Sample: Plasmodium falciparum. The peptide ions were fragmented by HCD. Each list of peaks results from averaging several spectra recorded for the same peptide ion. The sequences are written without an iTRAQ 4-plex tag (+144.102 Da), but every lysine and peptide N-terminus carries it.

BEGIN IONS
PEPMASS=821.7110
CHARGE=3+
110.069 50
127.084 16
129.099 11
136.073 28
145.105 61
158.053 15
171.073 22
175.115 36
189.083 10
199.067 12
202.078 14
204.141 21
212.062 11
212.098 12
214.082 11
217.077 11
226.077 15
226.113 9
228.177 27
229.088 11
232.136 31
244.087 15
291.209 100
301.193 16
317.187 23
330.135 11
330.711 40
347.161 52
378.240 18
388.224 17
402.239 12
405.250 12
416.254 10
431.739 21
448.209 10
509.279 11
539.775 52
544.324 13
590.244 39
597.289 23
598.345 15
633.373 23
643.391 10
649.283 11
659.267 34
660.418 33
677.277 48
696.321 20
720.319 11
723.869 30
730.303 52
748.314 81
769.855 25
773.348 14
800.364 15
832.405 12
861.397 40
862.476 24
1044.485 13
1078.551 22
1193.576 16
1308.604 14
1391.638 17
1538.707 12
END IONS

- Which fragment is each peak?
  intact tag at 145.105; int(SE-CO) at 189.083; int(SE-H2O) at 199.067; int(NS) at 202.078; a1+ at 204.141; int(SE) at 217.077; int(EN-H2O) at 226.077; b1+ at 232.136; int(EN) at 244.087; y1+ at 291.209; y4++ at 330.711; b2+ at 347.161; y5++ at 388.224; y6++ at 431.739; a3+ at 448.209; y8++ at 539.775; y3-NH3+ at 544.324; b4+ at 590.244; y9++ at 597.289; y4-NH3+ at 643.391; a5+ at 649.283; b5-H2O+ at 659.267; y4+ at 660.418; b5+ at 677.277; a6+ at 720.319; b6-H2O+ at 730.303; b6+ at 748.314; precursor-CH4SO+++ at 800.364; b7+ at 861.397; y6+ at 862.476; y8+ at 1078.551; y9+ at 1193.576; y10+ at 1308.604; y11-CH4SO+ at 1391.638; y12-CH4SO+ at 1538.707

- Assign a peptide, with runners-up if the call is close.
  SDENSAIFM[Oxidation]DDSESDVNRK
Certainty: 0.99
Alternative assignments: nothing close

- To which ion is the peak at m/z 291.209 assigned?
  That's y1+ at m/z 291.209, in other words the last residue (K), charge 1+.

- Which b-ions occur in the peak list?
  b1, b2, b4, b5, b6 and b7.

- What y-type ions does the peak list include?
  y1, y4, y5, y6, y8, y9 and y10.